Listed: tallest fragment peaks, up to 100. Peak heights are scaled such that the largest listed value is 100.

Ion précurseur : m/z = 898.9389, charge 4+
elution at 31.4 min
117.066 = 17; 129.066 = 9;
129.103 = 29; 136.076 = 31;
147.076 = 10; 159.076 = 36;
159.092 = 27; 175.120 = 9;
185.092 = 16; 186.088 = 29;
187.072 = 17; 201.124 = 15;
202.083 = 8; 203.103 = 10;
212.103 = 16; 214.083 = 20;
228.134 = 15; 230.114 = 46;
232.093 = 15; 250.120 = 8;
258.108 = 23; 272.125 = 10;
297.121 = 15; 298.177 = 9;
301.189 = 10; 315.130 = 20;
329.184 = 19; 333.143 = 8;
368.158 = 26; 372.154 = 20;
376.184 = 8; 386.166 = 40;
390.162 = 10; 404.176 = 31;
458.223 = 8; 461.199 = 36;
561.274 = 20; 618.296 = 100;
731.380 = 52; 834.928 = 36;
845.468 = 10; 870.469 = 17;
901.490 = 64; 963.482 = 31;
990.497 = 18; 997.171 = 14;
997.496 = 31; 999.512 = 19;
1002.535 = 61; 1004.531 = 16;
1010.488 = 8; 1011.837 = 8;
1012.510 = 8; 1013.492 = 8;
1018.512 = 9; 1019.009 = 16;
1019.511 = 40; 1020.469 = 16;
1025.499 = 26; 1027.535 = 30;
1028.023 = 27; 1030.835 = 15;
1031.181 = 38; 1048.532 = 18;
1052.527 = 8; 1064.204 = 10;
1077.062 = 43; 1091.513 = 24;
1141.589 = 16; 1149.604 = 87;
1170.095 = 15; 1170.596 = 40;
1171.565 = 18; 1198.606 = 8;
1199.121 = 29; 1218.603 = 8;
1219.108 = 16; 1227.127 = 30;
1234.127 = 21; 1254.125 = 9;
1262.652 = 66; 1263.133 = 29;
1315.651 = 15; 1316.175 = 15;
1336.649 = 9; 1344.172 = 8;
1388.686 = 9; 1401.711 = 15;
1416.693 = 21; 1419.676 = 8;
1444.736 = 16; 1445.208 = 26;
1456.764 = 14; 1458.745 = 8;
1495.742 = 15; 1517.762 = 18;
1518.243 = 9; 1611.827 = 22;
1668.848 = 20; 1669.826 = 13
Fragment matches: 175.120 -> y1+ +R | 561.274 -> y5+ | 618.296 -> y6+ +G | 731.380 -> y7+ +I | 901.490 -> y9+ +GL | 1002.535 -> y10+ +T | 1149.604 -> y11+ +F | 1456.764 -> y13+ +H(+57.02)L | 1668.848 -> y15+ +PD | 834.928 -> y15++ | 963.482 -> y17++ +EK | 1027.535 -> y18++ +Q | 1077.062 -> y19++ +V | 1170.095 -> y20++ +W | 1227.127 -> y21++ +N | 1262.652 -> y22++ +A | 1344.172 -> y23++ +Y | 1444.736 -> y25++ +SN | 997.171 -> y26+++ +T | 1030.835 -> y27+++ +T | 333.143 -> b4+ | 404.176 -> b5+ +A | 1064.204 -> b30+++ | 1018.512 -> y18-H2O++ | 1019.009 -> y18-NH3++ | 1218.603 -> y21-NH3++ | 1254.125 -> y22-NH3++ | 258.108 -> b3-H2O+ | 315.130 -> b4-H2O+ | 386.166 -> b5-H2O+ | 147.076 -> a2+ | 376.184 -> a5+ | 129.066 -> int GA | 159.076 -> int TG | 185.092 -> int TT-H2O | 186.088 -> int AN | 201.124 -> int VT | 202.083 -> int SN | 203.103 -> int TT | 212.103 -> int TGA-H2O | 228.134 -> int VQ | 230.114 -> int TGA | 329.184 -> int TGAV | 136.076 -> imm. Y | 159.092 -> imm. W | 1170.596 -> y20++ 13C | 1219.108 -> y21-NH3++ 13C
Interpretation: SSTGAVTTSNYANWVQEKPDH(+57.02)LFTGLIGGTNNR
Probability: 60%
Next best: SSTGAVTTSNYANWVQEKPD(+57.02)HLFTGLIGGTNNR (confidence 10%)
Observed mass: 3591.726 Da

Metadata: Protease used: trypsin. How were the spectra acquired? On Orbitrap Fusion Lumos, using HCD.